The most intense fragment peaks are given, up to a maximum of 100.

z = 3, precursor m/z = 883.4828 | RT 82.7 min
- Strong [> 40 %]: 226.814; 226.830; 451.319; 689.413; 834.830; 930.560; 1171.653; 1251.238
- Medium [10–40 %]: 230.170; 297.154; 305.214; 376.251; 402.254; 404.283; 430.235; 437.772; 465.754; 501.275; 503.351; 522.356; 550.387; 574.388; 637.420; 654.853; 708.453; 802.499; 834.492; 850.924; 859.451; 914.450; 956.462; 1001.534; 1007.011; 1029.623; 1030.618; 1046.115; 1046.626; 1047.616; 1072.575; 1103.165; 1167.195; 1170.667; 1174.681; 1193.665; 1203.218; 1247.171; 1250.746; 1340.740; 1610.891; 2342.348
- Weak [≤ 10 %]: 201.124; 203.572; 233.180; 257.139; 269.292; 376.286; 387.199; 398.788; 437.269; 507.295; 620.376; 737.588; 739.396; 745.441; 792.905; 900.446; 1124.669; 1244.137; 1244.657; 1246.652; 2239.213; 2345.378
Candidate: (tmtpro)-AMIE(-h2o)AGAAAVHFEDQLASVK(tmtpro)
Reliability: 85%
Mods: a TMTpro tag on the N-terminus, dehydration on E4 and a TMTpro tag on K20; Calculated mass: 2647.4289 Da; Intensity explained: 30%; Bond coverage: 15 of 19; Observed mass: 2647.427 Da
What each peak is:
intact tag 305.214
b1 376.251
y1 451.319
b2 507.295
y2 550.387
b3 620.376
y3 637.420
b11++ 654.853
y4 708.453
y10++ 739.396
b13++ 792.905
b6 859.451
b15++ 914.450
b8 1001.534
y7-H2O 1046.626
y7-NH3 1047.616
b9 1072.575
b10 1171.653
y8 1193.665
y9 1340.740

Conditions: The protease here was trypsin. The instrument was Orbitrap Fusion Lumos.